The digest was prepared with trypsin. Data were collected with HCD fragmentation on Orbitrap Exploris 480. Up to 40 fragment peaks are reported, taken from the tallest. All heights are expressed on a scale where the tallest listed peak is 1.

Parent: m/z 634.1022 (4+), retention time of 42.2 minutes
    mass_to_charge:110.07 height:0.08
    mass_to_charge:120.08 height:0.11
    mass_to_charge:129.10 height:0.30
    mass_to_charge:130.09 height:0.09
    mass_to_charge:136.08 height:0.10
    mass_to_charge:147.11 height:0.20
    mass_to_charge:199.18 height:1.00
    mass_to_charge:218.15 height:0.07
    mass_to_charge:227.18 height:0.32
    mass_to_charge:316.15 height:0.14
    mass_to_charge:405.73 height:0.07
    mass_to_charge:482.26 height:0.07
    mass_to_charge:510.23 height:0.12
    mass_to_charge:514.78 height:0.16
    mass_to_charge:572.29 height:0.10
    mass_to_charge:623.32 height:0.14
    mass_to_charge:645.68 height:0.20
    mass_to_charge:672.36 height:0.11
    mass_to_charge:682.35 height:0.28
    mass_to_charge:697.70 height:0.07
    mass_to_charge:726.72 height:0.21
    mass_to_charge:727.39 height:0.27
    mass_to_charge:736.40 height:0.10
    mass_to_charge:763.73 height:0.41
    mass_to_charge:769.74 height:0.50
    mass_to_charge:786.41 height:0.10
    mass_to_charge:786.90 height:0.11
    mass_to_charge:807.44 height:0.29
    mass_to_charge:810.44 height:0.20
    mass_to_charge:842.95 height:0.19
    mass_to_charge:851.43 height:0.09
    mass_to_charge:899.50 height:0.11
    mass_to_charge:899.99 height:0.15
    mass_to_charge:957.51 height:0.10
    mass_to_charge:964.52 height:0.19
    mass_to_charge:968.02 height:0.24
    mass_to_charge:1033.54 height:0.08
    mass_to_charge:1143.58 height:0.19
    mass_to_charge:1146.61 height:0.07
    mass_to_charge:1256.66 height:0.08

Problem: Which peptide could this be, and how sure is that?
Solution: LLESGVHLIDISIDAFKAETYAK
Estimated confidence: strong, 90%

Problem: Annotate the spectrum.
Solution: {"147.11": "y1", "218.15": "y2", "482.26": "y4", "682.35": "y6", "810.44": "y7", "405.73": "y7++", "957.51": "y8", "514.78": "y9++", "1143.58": "y10", "572.29": "y10++", "1256.66": "y11", "672.36": "y12++", "786.41": "y14++", "842.95": "y15++", "899.50": "y16++", "968.02": "y17++", "645.68": "y17+++", "697.70": "y19+++", "726.72": "y20+++", "769.74": "y21+++", "807.44": "y22+++", "227.18": "b2", "736.40": "b7", "129.10": "y1-H2O", "130.09": "y1-NH3", "199.18": "a2", "316.15": "int DIS", "110.07": "immonium H", "120.08": "immonium F", "136.08": "immonium Y", "786.90": "y14++ 13C"}

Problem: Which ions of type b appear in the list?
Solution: b2 and b7.

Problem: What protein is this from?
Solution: Radical SAM protein (C3Y92_20075, A0A4P6HQR8, Solidesulfovibrio carbinolicus), residues 99 to 121.

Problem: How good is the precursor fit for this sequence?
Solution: The error is +12.7 ppm, given a calculated m/z of 634.0942.